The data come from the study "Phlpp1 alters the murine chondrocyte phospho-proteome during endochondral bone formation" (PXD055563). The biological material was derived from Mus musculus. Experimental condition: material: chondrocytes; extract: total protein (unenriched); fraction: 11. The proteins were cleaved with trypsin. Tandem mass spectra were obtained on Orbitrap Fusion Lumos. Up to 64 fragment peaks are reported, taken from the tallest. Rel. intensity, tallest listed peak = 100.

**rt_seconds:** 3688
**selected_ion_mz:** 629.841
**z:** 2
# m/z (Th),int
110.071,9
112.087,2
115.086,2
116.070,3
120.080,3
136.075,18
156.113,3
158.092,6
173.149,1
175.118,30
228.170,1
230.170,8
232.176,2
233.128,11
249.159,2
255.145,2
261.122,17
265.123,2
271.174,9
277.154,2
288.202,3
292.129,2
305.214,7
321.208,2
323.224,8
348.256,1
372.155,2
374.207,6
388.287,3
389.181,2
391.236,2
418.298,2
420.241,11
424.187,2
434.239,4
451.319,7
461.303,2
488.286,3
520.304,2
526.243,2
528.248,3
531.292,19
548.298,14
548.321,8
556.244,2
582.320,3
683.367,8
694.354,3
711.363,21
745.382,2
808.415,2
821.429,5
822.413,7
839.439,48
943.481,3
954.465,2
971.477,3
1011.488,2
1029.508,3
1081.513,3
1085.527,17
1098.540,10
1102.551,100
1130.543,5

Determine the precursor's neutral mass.
1257.667 Da, found by subtracting 1.00728 from the m/z and multiplying the difference by 2.

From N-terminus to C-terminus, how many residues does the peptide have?
The peptide has 7 residues.

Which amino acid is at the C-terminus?
Arginine [R].

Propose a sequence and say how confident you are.
(tmtpro)-DQYPYLR
Confidence: 99%

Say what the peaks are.
y(1)+ +R 175.118; y(2)+ +L 288.202; y(4)+ +PY 548.321; y(6)+ +QY 839.439; b(1)+ +(tmtpro)-D 420.241; b(2)+ +Q 548.298; b(3)+ +Y 711.363; b(4)+ +P 808.415; b(5)+ +Y 971.477; y(1)-NH3+ 158.092; y(2)-NH3+ 271.174; y(3)-NH3+ 434.239; y(4)-NH3+ 531.292; y(5)-NH3+ 694.354; y(6)-NH3+ 822.413; a(2)+ 520.304; a(3)+ 683.367; a(5)+ 943.481; int YP-CO 233.128; int YL-CO 249.159; int YP 261.122; int YL 277.154; int QY 292.129; int PYL 374.207; int QYP 389.181; int YPY 424.187; immonium R-NH3 112.087; immonium Y 136.075; cleaved tag 305.214

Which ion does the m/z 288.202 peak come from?
At m/z 288.202 the ion is y(2)+, which denotes the last 2 residues (LR), charge 1+.

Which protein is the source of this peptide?
Perilipin-2 (Plin2, P43883), residues 38 to 44.

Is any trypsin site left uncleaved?
Zero.

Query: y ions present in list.
y1, y2, y4 and y6.